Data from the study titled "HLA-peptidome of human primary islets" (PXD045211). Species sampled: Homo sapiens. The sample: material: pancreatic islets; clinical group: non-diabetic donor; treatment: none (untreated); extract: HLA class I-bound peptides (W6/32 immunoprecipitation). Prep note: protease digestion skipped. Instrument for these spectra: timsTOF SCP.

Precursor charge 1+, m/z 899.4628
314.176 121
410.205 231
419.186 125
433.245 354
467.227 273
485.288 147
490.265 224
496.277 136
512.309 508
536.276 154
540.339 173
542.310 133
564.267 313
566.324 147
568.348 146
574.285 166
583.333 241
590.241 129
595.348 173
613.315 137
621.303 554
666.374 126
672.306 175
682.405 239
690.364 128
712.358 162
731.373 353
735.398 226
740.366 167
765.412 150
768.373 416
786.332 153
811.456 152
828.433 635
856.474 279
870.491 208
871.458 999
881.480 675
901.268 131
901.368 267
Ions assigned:
433.245 → y4
490.265 → y5
731.373 → y8
828.433 → y9
410.205 → b5
467.227 → b6
621.303 → b8
768.373 → b9
740.366 → a9
Peptide: APPSGGPGFL
Assignment confidence: 0.99
PTMs: none
Precursor mass error: +0.7 ppm
Matched intensity: 31%
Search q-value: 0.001
Measured neutral mass: 898.456 Da
Residues whose order the peaks leave open: P3-G5, P7-G8